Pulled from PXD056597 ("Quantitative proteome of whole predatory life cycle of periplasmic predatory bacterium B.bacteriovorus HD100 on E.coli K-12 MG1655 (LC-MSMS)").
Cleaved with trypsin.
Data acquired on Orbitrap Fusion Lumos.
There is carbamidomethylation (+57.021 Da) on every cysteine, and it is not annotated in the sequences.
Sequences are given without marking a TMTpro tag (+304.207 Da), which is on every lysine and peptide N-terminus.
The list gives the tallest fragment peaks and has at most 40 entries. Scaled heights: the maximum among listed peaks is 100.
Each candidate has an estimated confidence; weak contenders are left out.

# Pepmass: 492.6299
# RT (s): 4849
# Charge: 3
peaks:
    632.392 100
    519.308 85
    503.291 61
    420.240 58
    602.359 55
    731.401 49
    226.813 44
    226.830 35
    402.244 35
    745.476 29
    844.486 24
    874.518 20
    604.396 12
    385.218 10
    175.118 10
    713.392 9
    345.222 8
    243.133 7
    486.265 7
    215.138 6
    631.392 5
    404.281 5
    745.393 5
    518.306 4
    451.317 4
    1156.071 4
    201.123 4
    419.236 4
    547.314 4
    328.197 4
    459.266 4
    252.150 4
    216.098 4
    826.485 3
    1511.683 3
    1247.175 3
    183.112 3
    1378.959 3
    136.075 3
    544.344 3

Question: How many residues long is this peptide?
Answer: 11 amino acid residues.

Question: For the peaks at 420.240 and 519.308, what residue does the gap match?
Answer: It works out to 99.068, which fits valine (V) (residue mass 99.068).

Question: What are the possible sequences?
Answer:
* DVILEVTGGIR, probability 0.99

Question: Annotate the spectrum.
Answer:
175.118 → y1
183.112 → VT-18 internal
201.123 → VT internal
215.138 → LE-28 internal
216.098 → TGG internal
243.133 → LE internal
252.150 → y5^2+
328.197 → y3-17
345.222 → y3
385.218 → y4-17
402.244 → y4
420.240 → b1
486.265 → y5-17
503.291 → y5
519.308 → b2
602.359 → y6
604.396 → a3
632.392 → b3
713.392 → y7-18
731.401 → y7
745.476 → b4
844.486 → y8
874.518 → b5

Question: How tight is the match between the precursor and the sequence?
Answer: The deviation from the calculated m/z of 492.6299 is -0.1 ppm.

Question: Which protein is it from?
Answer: Guanosine monophosphate reductase (B9G79_10140, A0A1Z3N8V4), residues 298 to 308 (shared; other genes: 1).